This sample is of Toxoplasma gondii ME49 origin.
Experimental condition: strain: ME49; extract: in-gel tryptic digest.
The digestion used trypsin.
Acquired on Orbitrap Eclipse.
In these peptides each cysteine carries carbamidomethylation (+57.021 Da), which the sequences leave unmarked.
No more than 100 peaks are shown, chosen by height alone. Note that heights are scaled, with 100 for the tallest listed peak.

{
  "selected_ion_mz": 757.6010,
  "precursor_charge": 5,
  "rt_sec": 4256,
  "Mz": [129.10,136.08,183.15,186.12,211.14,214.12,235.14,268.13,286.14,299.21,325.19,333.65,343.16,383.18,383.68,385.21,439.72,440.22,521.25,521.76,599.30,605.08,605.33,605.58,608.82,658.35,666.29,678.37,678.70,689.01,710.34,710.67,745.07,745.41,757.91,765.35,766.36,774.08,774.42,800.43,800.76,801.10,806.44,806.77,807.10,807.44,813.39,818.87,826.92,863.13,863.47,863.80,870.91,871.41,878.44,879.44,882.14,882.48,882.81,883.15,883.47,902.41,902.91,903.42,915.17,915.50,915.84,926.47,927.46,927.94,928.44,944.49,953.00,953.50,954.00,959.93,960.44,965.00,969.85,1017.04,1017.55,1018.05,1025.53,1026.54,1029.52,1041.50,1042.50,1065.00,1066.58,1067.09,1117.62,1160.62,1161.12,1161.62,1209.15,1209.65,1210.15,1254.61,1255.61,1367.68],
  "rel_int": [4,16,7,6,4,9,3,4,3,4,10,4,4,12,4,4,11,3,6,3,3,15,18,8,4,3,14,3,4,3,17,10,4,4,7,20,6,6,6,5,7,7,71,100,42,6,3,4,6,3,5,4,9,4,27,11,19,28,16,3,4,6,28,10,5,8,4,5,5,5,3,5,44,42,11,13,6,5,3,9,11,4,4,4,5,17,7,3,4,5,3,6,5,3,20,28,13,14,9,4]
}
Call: HSSPQEVLYVGGIPSTVKPQQVHVLGPTVSDESRR
Probability correct: 0.99
PTMs: none
Molecular formula: C165H267N49O53
Error: -0.5 ppm
Bond coverage: 14 of 34
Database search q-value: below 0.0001
Precursor neutral mass: 3782.969 Da
Matched peaks: y11^2+ (608.82); y12^2+ +V (658.35); y17^2+ (953.00); y18^2+ +K (1017.04); y18^3+ (678.37); y19^2+ +V (1066.58); y21^2+ +ST (1160.62); y21^3+ (774.08); y22^2+ +P (1209.15); y22^3+ (806.44); y24^3+ +GI (863.13); y25^3+ +G (882.14); y26^3+ +V (915.17); b6 (666.29); b6^2+ (333.65); b7 +V (765.35); b7^2+ (383.18); b8 +L (878.44); b8^2+ (439.72); b9 +Y (1041.50); b9^2+ (521.25); b11^2+ +VG (599.30); b12 +G (1254.61); b13 +I (1367.68); b16^2+ +PST (826.92); y17-NH3^2+ (944.49); internal IP-CO (183.15); internal IP (211.14); internal VGG (214.12); internal PST-H2O (268.13); internal PST (286.14); internal GGIP (325.19); internal PSTV (385.21); imm(Y) (136.08); b7^2+ M+1 (383.68); b8^2+ M+1 (440.22); b9^2+ M+1 (521.76); y18^3+ M+1 (678.70); b7 M+1 (766.36); y21^3+ M+1 (774.42); y22^3+ M+1 (806.77); y22^3+ M+2 (807.10); y22^3+ M+3 (807.44); y24^3+ M+1 (863.47); y24^3+ M+2 (863.80); b8 M+1 (879.44); y25^3+ M+1 (882.48); y25^3+ M+2 (882.81); y25^3+ M+3 (883.15); y26^3+ M+1 (915.50); y26^3+ M+2 (915.84); y17^2+ M+1 (953.50); y17^2+ M+2 (954.00); y18^2+ M+1 (1017.55); y18^2+ M+2 (1018.05); b9 M+1 (1042.50); y19^2+ M+1 (1067.09); y21^2+ M+1 (1161.12); y21^2+ M+2 (1161.62); y22^2+ M+1 (1209.65); y22^2+ M+2 (1210.15); b12 M+1 (1255.61)